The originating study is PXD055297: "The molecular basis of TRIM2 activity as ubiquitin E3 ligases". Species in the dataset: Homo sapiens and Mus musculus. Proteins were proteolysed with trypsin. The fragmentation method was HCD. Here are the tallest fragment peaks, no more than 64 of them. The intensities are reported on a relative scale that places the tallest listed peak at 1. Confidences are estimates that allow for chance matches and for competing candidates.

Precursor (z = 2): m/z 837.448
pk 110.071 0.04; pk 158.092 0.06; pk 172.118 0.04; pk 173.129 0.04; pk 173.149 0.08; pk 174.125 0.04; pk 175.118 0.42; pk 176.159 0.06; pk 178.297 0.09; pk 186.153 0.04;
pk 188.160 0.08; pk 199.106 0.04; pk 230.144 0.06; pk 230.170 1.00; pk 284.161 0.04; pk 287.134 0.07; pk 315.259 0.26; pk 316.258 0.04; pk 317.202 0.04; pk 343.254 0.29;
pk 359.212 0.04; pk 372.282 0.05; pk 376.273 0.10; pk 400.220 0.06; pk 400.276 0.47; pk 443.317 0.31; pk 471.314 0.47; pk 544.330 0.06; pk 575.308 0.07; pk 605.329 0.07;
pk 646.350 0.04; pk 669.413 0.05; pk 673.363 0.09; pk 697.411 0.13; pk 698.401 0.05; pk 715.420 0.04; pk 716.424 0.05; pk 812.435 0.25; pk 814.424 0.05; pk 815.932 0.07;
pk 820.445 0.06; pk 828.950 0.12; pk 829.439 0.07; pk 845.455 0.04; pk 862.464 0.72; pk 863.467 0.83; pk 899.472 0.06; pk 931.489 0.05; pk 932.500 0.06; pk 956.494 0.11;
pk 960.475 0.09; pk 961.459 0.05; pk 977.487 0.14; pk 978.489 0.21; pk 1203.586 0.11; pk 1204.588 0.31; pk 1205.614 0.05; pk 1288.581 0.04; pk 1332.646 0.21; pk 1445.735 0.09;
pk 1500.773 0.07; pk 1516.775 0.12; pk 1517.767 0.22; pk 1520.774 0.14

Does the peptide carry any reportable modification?
Yes, this peptide has a TMT 6/10/11-plex tag on the N-terminus and deamidation on N6.

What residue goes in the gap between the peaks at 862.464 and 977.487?
That is a gap of 115.023, so it matches asparagine (N) with deamidation (residue mass 115.027).

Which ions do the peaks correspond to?
175.12  y1
605.33  y5
862.46  y8
977.49  y9
1203.59  y11
343.25  b1
400.28  b2
471.31  b3
697.41  b5
812.44  b6
899.47  b7
956.49  b8
158.09  y1-NH3
287.13  y2-NH3
400.22  y3-NH3
960.48  y9-NH3
315.26  a1
372.28  a2
443.32  a3
669.41  a5
230.17  whole tag

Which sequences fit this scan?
{"[+229.1629]-LGAPEN[+0.9840]SGISTLER": "99%"}

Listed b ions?
b1, b2, b3, b5, b6, b7 and b8.